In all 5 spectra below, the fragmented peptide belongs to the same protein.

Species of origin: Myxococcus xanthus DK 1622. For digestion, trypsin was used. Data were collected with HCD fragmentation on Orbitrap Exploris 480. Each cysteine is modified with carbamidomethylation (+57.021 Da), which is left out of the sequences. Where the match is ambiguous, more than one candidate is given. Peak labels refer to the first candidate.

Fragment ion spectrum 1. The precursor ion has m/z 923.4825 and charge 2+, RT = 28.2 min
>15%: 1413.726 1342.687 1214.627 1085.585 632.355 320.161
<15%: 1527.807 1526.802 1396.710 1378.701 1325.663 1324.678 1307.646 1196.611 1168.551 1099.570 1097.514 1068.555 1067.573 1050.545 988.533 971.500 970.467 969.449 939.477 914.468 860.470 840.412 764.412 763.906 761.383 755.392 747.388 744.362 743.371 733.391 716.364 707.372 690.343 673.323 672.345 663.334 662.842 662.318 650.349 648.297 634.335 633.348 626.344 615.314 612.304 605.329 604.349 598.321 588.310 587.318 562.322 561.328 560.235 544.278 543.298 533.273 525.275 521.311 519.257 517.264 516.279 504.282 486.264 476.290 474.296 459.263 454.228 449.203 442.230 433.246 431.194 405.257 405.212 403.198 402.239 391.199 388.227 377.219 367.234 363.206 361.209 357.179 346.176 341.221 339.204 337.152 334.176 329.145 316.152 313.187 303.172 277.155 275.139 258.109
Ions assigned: 361.21 [y3], 474.30 [y4], 561.33 [y5], 632.36 [y6], 747.39 [y7], 860.47 [y8], 988.53 [y9], 1085.59 [y10], 543.30 [y10^2], 1342.69 [y12], 1413.73 [y13], 707.37 [y13^2], 1526.80 [y14], 763.91 [y14^2], 320.16 [b3], 433.25 [b4], 504.28 [b5], 761.38 [b7], 1099.57 [b10], 971.50 [y9-17], 1067.57 [y10-18], 1068.56 [y10-17], 1324.68 [y12-18], 1325.66 [y12-17], 662.84 [y12-18^2], 663.33 [y12-17^2], 1396.71 [y13-17], 755.39 [y14-17^2], 486.26 [b5-18], 615.31 [b6-17], 743.37 [b7-18], 744.36 [b7-17], 1196.61 [b11-18], 476.29 [a5], 733.39 [a7], 914.47 [precursor-18^2], 258.11 [internal QE], 277.16 [internal YL], 313.19 [internal LAQ], 316.15 [internal SLD], 329.15 [internal AQE], 334.18 [internal GYL], 339.20 [internal PQL], 357.18 [internal QLD], 405.21 [internal GYLA], 442.23 [internal LAQE], 454.23 [internal PQLD], 612.30 [internal PQLDAS], 764.41 [y14^2+i], 1527.81 [y14+i]
Best candidate: VGYLAQEPQLDASLDVK, probability 99%

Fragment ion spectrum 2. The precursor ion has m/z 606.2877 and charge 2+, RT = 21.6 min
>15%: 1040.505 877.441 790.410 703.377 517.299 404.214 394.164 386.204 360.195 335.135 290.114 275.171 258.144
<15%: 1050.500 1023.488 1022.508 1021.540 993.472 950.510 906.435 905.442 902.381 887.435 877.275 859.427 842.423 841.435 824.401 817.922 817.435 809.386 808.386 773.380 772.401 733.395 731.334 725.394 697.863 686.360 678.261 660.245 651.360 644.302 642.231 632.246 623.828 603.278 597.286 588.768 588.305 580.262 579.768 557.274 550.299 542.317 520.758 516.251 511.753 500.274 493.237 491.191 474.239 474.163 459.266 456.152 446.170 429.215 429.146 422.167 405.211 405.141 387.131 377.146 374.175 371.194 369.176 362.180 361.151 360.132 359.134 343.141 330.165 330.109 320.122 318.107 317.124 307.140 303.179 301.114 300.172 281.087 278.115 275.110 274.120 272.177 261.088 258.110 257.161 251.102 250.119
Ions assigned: 275.17 [y2], 404.21 [y3], 517.30 [y4], 703.38 [y5], 790.41 [y6], 877.44 [y7], 1040.51 [y8], 520.76 [y8^2], 335.14 [b3], 422.17 [b4], 257.16 [y2-18], 258.14 [y2-17], 386.20 [y3-18], 500.27 [y4-17], 772.40 [y6-18], 773.38 [y6-17], 859.43 [y7-18], 1023.49 [y8-17], 511.75 [y8-18^2], 317.12 [b3-18], 318.11 [b3-17], 405.14 [b4-17], 491.19 [b5-18], 307.14 [a3], 597.29 [precursor-18^2], 250.12 [internal NY-28], 251.10 [internal YS], 258.11 [internal EQ], 272.18 [internal WL-28], 274.12 [internal SW], 278.12 [internal NY], 300.17 [internal WL], 343.14 [internal SSW-18], 361.15 [internal SSW], 371.19 [internal LEQ], 429.22 [internal WLE], 557.27 [internal WLEQ]
Best candidate: GNYSSWLEQK, probability 99%

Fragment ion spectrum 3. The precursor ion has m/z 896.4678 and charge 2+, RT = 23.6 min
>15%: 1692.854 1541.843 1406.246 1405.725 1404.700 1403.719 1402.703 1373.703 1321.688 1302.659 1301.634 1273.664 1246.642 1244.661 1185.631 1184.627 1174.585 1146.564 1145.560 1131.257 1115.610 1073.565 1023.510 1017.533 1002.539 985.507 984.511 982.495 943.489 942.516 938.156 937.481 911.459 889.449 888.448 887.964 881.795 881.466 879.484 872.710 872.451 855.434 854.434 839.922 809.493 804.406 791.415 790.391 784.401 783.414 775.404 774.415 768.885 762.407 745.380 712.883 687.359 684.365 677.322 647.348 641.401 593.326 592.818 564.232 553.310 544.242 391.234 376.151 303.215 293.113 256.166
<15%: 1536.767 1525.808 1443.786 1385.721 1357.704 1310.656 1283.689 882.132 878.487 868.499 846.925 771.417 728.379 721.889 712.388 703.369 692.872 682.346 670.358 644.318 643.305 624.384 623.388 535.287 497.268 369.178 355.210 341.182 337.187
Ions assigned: 303.22 [y2], 647.35 [y5], 775.40 [y6], 889.45 [y7], 1002.54 [y8], 1115.61 [y9], 1244.66 [y10], 1373.70 [y11], 687.36 [y11^2], 1536.77 [y12], 768.89 [y12^2], 804.41 [y13^2], 839.92 [y14^2], 256.17 [b3], 677.32 [b6], 790.39 [b7], 1017.53 [b9], 1246.64 [b11], 984.51 [y8-18], 985.51 [y8-17], 762.41 [a7], 887.96 [precursor-17^2]
Best candidate: IAAYEELLNQTQDKR, probability 99%
Further peaks fit a co-eluting peptide: KVLNSVPAPYDVTGVYAGATEPTHAK [z=3] - 355.21 [y3], 553.31 [y5], 641.40 [b6], 809.49 [b8], 854.43 [y8], 911.46 [y9], 982.50 [y10], 1145.56 [y11], 1184.63 [b11], 1402.70 [y14]

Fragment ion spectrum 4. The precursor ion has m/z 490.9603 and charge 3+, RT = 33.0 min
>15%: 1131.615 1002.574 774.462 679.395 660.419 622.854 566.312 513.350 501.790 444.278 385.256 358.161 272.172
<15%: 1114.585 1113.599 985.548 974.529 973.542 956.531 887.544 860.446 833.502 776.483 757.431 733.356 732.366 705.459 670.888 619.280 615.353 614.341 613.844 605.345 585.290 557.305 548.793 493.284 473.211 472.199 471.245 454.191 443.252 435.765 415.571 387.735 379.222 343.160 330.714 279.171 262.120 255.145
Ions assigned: 272.17 [y2], 385.26 [y3], 513.35 [y4], 660.42 [y5], 330.71 [y5^2], 774.46 [y6], 387.74 [y6^2], 887.54 [y7], 444.28 [y7^2], 1002.57 [y8], 501.79 [y8^2], 1131.62 [y9], 566.31 [y9^2], 622.85 [y10^2], 415.57 [y10^3], 679.40 [y11^2], 255.15 [y2-17], 757.43 [y6-17], 379.22 [y6-17^2], 435.77 [y7-17^2], 985.55 [y8-17], 1113.60 [y9-18], 1114.59 [y9-17], 557.31 [y9-18^2], 613.84 [y10-18^2], 614.34 [y10-17^2], 670.89 [y11-17^2], 262.12 [internal NF], 343.16 [internal DLN], 358.16 [internal IED], 471.25 [internal LIED]
Best candidate: LLIEDLNFKLPR, probability 99%

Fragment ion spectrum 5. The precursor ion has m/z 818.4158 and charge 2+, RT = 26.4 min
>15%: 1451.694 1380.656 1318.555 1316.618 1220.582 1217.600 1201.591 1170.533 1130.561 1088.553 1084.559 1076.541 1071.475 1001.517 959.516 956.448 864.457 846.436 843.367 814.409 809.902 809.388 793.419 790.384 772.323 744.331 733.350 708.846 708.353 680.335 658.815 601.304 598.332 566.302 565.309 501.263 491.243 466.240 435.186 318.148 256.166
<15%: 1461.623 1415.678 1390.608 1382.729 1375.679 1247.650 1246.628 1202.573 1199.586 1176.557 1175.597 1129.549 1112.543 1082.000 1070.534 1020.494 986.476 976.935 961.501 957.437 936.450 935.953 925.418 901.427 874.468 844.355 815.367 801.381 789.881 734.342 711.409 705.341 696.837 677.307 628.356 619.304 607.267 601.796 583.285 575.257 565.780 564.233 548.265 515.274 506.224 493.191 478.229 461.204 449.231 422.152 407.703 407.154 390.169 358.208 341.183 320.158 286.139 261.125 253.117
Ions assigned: 491.24 [y4], 619.30 [y5], 733.35 [y6], 846.44 [y7], 959.52 [y8], 1088.55 [y9], 1217.60 [y10], 1380.66 [y11], 1451.69 [y12], 256.17 [b3], 548.27 [b5], 677.31 [b6], 790.38 [b7], 1246.63 [b11], 601.30 [y5-18], 1070.53 [y9-18], 1199.59 [y10-18], 809.90 [precursor-17^2]
Best candidate: IAAYEELLNQTQDK, probability 99%

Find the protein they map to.
Energy-dependent translational throttle protein EttA (mac1, Q1DEU5).

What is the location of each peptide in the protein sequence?
VGYLAQEPQLDASLDVK (71-87), GNYSSWLEQK (244-253), IAAYEELLNQTQDK (293-306), IAAYEELLNQTQDKR (293-307), LLIEDLNFKLPR (339-350).

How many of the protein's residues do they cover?
54/559 residues (10%).